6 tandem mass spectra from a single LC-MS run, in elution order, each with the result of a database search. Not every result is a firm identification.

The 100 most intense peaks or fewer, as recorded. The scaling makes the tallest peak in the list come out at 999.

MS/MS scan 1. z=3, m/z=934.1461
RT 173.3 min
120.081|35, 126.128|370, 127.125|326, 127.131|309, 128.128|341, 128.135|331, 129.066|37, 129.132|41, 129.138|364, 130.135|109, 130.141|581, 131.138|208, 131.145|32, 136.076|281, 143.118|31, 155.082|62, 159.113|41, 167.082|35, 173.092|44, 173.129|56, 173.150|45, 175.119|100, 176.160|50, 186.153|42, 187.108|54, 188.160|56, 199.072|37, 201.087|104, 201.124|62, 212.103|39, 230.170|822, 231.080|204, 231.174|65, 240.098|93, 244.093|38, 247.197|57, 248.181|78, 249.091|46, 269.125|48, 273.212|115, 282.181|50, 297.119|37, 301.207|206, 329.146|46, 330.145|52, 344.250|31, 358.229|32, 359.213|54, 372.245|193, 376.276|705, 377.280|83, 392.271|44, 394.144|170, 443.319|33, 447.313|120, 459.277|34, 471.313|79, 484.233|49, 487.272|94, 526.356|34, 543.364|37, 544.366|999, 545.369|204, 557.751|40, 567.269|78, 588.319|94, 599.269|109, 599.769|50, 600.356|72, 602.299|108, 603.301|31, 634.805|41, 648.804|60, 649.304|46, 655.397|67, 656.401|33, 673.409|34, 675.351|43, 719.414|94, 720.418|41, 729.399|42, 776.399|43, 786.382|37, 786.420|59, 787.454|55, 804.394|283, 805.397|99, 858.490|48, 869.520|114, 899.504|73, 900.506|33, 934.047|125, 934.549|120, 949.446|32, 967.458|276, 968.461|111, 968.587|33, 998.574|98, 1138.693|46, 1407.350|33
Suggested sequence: [TMT6plex]-AGETSEYM[Oxidation]TVISVAEQANEPAK[TMT6plex] selected as M+1 - 0.99
PTMs: a TMT 6/10/11-plex tag on the N-terminus, oxidation on M8 and a TMT 6/10/11-plex tag on K22
Precursor neutral mass: 2799.416 Da (M+1 peak)
Identified fragments: 544.366 y3, 230.170 tag ion, 376.276 y1, 130.141 reporter, 126.128 reporter, 129.138 reporter, 128.128 reporter, 128.135 reporter, 127.125 reporter, 127.131 reporter, 804.394 b6, 136.076 imm Y, 967.458 b7, 131.138 reporter, 301.207 b1, 545.369 y3+i, 231.080 internal M[Oxidation]T-H2O, 447.313 y2, 273.212 a1, 968.461 b7+i, 130.135 reporter, 201.087 internal AE, 805.397 b6+i, 588.319 b4, 487.272 b3, 377.280 y1+i, 655.397 y4-H2O, 231.174 tag ion+i, 201.124 internal TV, 173.129 internal TV-CO, 787.454 y5, 187.108 internal SV, 858.490 y6, 249.091 internal M[Oxidation]T, 329.146 internal AEQ, 173.092 internal AE-CO, 776.399 a6, 675.351 b5, 129.132 reporter, 159.113 internal SV-CO, 244.093 internal NE, 786.382 b6-H2O, 526.356 y3-H2O, 459.277 a3, 673.409 y4, 656.401 y4-H2O+i, 358.229 b2, 949.446 b7-H2O, 131.145 reporter

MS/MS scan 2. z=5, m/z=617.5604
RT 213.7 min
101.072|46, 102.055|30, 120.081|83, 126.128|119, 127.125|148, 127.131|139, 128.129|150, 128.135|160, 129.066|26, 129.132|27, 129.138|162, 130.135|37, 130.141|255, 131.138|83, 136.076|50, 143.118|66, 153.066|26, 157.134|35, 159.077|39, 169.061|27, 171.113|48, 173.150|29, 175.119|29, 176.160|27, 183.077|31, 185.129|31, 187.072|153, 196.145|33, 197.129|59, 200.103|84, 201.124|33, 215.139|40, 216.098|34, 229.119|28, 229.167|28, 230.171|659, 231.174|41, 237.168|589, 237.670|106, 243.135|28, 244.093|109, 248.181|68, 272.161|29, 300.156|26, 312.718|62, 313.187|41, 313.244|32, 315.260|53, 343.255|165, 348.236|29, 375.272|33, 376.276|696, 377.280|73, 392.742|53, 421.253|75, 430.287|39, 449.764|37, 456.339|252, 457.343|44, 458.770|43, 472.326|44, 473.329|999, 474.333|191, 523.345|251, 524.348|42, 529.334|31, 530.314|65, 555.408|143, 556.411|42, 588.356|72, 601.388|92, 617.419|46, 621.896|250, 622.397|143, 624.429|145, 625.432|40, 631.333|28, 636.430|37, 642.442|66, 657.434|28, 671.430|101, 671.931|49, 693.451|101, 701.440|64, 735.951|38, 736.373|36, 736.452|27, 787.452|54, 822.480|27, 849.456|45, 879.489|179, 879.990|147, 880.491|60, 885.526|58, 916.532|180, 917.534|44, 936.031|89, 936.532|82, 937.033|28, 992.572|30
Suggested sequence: [TMT6plex]-LLVSAGDK[TMT6plex]VEGDDLLAQIGEGAPK[TMT6plex] selected as M+1 - 0.99
PTMs: a TMT 6/10/11-plex tag on the N-terminus, a TMT 6/10/11-plex tag on K8 and a TMT 6/10/11-plex tag on K24
Precursor neutral mass: 3082.766 Da (M+1 peak)
Identified fragments: 473.329 y2, 376.276 y1, 230.171 tag ion, 237.168 y2^2, 130.141 reporter, 456.339 b2, 621.896 b8^2, 474.333 y2+i, 879.489 b13^2, 343.255 b1, 129.138 reporter, 128.135 reporter, 187.072 internal EG, 128.129 reporter, 127.125 reporter, 879.990 b13^2+i, 624.429 b4-H2O, 555.408 b3, 622.397 b8^2+i, 127.131 reporter, 126.128 reporter, 244.093 internal AGD, 237.670 y2^2+i, 671.430 b9^2, 601.388 y4, 936.031 b14^2, 200.103 internal AQ, 131.138 reporter, 936.532 b14^2+i, 377.280 y1+i, 642.442 b4, 143.118 internal IG-CO, 530.314 internal GDK[TMT6plex], 880.491 b13^2+2i, 885.526 b7, 787.452 y6, 315.260 a1, 671.931 b9^2+i, 171.113 internal IG, 101.072 imm Q, 457.343 b2+i, 556.411 b3+i, 313.187 internal LAQ, 231.174 tag ion+i, 625.432 b4-H2O+i, 159.077 internal SA, 735.951 b10^2, 130.135 reporter, 157.134 internal LA-CO, 216.098 internal SAG, 201.124 internal VE-CO, 185.129 internal LA, 992.572 b15^2, 102.055 imm E, 937.033 b14^2+2i, 229.119 internal VE, 736.452 b10^2+i, 169.061 internal EG-H2O, 129.132 reporter, 129.066 internal AG, 300.156 internal IGE

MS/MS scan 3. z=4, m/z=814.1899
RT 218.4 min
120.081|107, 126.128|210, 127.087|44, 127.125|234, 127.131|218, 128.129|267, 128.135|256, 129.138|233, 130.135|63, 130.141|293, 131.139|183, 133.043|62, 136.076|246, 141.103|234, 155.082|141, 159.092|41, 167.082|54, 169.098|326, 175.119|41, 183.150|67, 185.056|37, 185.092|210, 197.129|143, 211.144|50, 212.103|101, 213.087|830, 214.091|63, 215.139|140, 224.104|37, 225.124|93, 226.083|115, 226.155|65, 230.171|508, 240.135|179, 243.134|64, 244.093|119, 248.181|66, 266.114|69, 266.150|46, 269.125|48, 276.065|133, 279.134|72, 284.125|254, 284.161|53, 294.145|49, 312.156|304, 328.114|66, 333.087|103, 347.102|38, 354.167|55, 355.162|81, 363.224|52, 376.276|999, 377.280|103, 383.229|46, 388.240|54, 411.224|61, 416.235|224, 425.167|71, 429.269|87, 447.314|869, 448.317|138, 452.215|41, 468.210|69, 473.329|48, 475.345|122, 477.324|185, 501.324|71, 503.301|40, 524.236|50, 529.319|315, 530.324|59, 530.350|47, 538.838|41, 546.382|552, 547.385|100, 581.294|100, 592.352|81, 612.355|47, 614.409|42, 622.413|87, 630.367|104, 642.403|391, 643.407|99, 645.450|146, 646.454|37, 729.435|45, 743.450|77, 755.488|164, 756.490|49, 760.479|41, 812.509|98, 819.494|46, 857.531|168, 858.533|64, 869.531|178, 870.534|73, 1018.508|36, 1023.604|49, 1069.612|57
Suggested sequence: [TMT6plex]-GEILIGGPGVC[Carbamidomethyl]DGYLVDPAAPDPDVVAK[TMT6plex] selected as M+1 - 0.99
PTMs: a TMT 6/10/11-plex tag on the N-terminus, carbamidomethylation on C11 and a TMT 6/10/11-plex tag on K28
Precursor neutral mass: 3252.730 Da (M+1 peak)
Identified fragments: 376.276 y1, 447.314 y2, 546.382 y3, 230.171 tag ion, 642.403 b4, 529.319 b3, 312.156 internal VDP, 130.141 reporter, 128.129 reporter, 128.135 reporter, 284.125 internal DPA, 136.076 imm Y, 127.125 reporter, 129.138 reporter, 416.235 b2, 127.131 reporter, 126.128 reporter, 131.139 reporter, 240.135 internal PAA, 869.531 b7, 857.531 y6, 755.488 b5, 645.450 y4, 448.317 y2+i, 333.087 internal C[Carbamidomethyl]DG, 377.280 y1+i, 212.103 internal GGP, 547.385 y3+i, 643.407 b4+i, 812.509 b6, 429.269 y6^2, 355.162 internal DPAA, 743.450 y5-NH3, 870.534 b7+i, 425.167 internal PDPD, 501.324 a3, 328.114 internal DPD, 858.533 y6+i, 130.135 reporter, 133.043 imm C(cam), 411.224 internal PDVV, 530.324 b3+i, 1069.612 y8, 388.240 a2, 524.236 internal PDPDV, 1023.604 b9, 756.490 b5+i, 269.125 internal GGPG, 614.409 a4, 452.215 internal PAAPD, 760.479 y5, 646.454 y4+i

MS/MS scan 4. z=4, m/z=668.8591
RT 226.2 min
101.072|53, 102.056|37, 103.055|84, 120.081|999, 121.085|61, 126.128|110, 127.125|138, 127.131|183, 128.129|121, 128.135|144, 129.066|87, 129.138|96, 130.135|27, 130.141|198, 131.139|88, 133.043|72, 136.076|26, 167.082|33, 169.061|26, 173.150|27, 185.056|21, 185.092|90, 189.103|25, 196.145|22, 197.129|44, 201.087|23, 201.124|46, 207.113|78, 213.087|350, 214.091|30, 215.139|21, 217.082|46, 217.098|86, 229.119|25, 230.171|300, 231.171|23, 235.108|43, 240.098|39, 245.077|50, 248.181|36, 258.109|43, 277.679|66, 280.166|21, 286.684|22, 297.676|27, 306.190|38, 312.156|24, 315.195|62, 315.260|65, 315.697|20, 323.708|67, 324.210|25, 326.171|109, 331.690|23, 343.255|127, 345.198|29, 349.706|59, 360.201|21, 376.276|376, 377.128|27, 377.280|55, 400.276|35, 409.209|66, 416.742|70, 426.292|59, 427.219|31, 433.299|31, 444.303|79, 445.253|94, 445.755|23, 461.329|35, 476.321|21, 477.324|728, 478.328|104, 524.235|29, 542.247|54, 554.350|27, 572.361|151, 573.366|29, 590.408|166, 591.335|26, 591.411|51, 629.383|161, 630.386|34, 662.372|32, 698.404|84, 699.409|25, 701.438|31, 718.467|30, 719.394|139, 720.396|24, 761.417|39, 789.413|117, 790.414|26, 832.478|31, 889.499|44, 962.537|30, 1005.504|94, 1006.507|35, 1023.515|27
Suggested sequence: [TMT6plex]-LTQGC[Carbamidomethyl]FSFLPDLTDEQITK[TMT6plex] selected as M+1 - 0.99
PTMs: a TMT 6/10/11-plex tag on the N-terminus, carbamidomethylation on C5 and a TMT 6/10/11-plex tag on K19
Protein match: Multifunctional fusion protein (rbcS, Q4G3F3)
Precursor neutral mass: 2671.407 Da (M+1 peak)
Identified fragments: 120.081 imm F, 477.324 y2, 376.276 y1, 213.087 internal PD, 230.171 tag ion, 130.141 reporter, 127.131 reporter, 590.408 y3, 629.383 b4, 572.361 b3, 128.135 reporter, 127.125 reporter, 343.255 b1, 128.129 reporter, 789.413 b5, 126.128 reporter, 326.171 internal LPD, 478.328 y2+i, 129.138 reporter, 1005.504 b7-H2O, 185.092 internal PD-CO, 131.139 reporter, 217.098 internal FS-H2O, 444.303 b2, 207.113 internal FS-CO, 133.043 imm C(cam), 315.260 a1, 121.085 imm F+i, 426.292 b2-H2O, 377.280 y1+i, 542.247 internal PDLTD, 101.072 imm Q, 591.411 y3+i, 245.077 internal DE, 201.124 internal DL-CO, 217.082 internal TD, 197.129 internal LT-H2O, 235.108 internal FS, 258.109 internal EQ, 761.417 a5, 240.098 internal EQ-H2O, 102.056 imm E, 1006.507 b7-H2O+i, 630.386 b4+i, 427.219 internal PDLT, 701.438 y4-NH3, 718.467 y4, 214.091 internal PD+i, 962.537 y6, 573.366 b3+i, 554.350 b3-H2O, 130.135 reporter, 1023.515 b7, 790.414 b5+i, 229.119 internal DL, 215.139 internal LT

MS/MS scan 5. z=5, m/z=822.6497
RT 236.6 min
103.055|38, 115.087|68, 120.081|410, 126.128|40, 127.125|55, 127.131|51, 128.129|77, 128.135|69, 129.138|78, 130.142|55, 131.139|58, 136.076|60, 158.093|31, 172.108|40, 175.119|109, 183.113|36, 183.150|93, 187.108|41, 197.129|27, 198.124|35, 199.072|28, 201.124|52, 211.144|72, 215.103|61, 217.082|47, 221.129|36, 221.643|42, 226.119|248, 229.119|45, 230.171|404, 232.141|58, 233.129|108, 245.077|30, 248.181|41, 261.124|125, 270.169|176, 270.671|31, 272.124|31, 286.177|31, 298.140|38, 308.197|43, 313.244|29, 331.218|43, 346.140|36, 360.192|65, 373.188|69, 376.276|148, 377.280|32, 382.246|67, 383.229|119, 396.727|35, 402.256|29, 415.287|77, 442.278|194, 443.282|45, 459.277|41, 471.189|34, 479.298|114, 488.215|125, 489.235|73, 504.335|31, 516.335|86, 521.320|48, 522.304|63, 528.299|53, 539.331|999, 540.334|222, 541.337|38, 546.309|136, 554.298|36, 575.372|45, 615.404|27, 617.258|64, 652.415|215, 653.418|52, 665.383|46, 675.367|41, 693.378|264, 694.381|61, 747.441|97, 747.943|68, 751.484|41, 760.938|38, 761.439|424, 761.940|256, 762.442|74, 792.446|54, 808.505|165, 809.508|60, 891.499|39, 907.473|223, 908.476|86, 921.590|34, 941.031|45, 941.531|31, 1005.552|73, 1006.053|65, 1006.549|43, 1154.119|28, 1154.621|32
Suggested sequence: [TMT6plex]-TAGSFVDVTGK[TMT6plex]PYVEVDTFVPQFDEIGVLPPIGR selected as M+1 - 0.99
PTMs: a TMT 6/10/11-plex tag on the N-terminus and a TMT 6/10/11-plex tag on K11
Precursor neutral mass: 4108.212 Da (M+1 peak)
Identified fragments: 539.331 y5, 761.439 b11^2, 120.081 imm F, 230.171 tag ion, 693.378 b5, 761.940 b11^2+i, 226.119 internal PQ, 907.473 b7, 540.334 y5+i, 652.415 y6, 442.278 y4, 270.169 y5^2, 808.505 y8, 546.309 b4, 261.124 internal PY, 488.215 internal PQFD, 175.119 y1, 233.129 internal PY-CO, 183.150 internal LP-CO, 516.335 internal TGK[TMT6plex], 908.476 b7+i, 129.138 reporter, 415.287 internal GK[TMT6plex], 128.129 reporter, 762.442 b11^2+2i, 1005.552 b15^2, 489.235 internal PYVE, 211.144 internal LP, 128.135 reporter, 373.188 internal PQF, 1006.053 b15^2+i, 360.192 internal PYV, 617.258 internal PQFDE, 522.304 y5-NH3, 215.103 internal VD, 694.381 b5+i, 136.076 imm Y, 809.508 y8+i, 131.139 reporter, 232.141 y2, 127.125 reporter, 130.142 reporter, 792.446 b6, 528.299 b4-H2O, 201.124 internal VT, 653.418 y6+i, 127.131 reporter, 217.082 internal DT, 665.383 a5, 443.282 y4+i, 229.119 internal VE, 941.031 b14^2, 1006.549 b15^2+2i, 308.197 internal LPP, 331.218 b1, 221.643 y4^2, 459.277 b3, 187.108 internal VD-CO, 751.484 y7, 675.367 b5-H2O, 126.128 reporter, 891.499 b13^2, 541.337 y5+2i, 183.113 internal VT-H2O, 198.124 internal PQ-CO, 921.590 y9, 1154.621 b18-H2O^2+i, 270.671 y5^2+i, 941.531 b14^2+i, 158.093 y1-NH3, 245.077 internal DE, 402.256 b2, 199.072 internal DT-H2O, 1154.119 b18-H2O^2, 615.404 internal VTGK[TMT6plex], 197.129 internal VP

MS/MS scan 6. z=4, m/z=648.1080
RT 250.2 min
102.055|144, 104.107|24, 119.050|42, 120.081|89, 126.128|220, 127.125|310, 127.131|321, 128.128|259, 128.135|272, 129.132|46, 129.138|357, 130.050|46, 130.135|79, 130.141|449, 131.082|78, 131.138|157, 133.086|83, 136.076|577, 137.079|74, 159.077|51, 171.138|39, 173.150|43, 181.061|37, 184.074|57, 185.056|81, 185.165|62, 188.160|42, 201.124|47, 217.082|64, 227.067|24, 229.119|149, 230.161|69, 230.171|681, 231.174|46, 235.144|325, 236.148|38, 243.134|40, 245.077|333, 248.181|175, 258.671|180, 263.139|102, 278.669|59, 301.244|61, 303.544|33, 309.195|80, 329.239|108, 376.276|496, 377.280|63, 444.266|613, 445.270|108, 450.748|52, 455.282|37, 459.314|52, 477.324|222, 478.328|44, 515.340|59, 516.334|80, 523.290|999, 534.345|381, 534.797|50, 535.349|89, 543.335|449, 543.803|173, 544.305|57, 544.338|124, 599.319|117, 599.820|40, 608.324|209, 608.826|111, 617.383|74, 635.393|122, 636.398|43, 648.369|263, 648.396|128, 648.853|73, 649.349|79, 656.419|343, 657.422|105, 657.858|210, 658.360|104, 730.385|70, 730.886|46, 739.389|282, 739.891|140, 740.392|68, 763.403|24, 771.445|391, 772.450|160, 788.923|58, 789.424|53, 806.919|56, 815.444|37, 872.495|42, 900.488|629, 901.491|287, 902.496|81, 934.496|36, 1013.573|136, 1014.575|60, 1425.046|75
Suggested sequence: not identified
Precursor neutral mass: 2588.403 Da

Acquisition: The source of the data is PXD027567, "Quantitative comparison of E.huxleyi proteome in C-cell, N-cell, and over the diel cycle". This one is from Emiliania huxleyi. Digestion of the proteins employed trypsin. Acquired on Q Exactive HF with HCD.